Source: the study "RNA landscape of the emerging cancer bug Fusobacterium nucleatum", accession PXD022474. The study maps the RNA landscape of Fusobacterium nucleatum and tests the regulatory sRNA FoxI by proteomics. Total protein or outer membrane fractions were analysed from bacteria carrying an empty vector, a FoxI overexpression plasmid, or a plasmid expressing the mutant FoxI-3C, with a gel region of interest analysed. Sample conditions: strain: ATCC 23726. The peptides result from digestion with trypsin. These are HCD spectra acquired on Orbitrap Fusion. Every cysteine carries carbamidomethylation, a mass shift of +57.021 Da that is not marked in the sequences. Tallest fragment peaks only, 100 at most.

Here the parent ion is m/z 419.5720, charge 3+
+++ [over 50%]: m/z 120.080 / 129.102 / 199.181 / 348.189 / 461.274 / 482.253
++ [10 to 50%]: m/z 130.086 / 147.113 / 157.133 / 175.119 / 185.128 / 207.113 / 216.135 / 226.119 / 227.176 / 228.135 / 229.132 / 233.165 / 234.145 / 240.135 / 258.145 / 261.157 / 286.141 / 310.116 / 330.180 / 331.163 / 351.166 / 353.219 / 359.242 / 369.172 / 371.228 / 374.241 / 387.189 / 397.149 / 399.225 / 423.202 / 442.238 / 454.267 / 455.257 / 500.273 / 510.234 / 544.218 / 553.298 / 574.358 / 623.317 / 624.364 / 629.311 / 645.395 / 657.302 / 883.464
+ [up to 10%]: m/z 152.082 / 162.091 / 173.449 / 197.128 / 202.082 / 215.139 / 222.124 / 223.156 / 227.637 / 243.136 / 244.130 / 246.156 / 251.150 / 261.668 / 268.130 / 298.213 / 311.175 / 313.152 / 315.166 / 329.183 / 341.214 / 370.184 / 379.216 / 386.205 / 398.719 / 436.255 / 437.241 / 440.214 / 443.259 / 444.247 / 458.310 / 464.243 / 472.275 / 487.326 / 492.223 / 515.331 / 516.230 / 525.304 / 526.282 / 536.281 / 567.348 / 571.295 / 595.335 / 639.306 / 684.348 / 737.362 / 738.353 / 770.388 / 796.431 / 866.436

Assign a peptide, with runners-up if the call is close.
ILFSGDHILNK [0.99]

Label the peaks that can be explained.
120.080 = imm. F | 129.102 = y1-H2O+ | 130.086 = y1-NH3+ | 147.113 = y1+ | 199.181 = a2+ | 227.176 = b2+ | 244.130 = y2-NH3+ | 261.157 = y2+ | 310.116 = int GDH | 330.180 = int LFS-H2O | 348.189 = int LFS | 374.241 = b3+ | 397.149 = int SGDH | 398.719 = y7++ | 423.202 = int GDHI | 442.238 = b8++ | 443.259 = b4-H2O+ | 461.274 = b4+ | 487.326 = y4+ | 770.388 = b7+ | 796.431 = y7+ | 866.436 = y8-NH3+ | 883.464 = b8+

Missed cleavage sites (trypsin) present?
There are none.

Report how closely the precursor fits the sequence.
With a calculated m/z of 419.5714, the error comes to +1.3 ppm.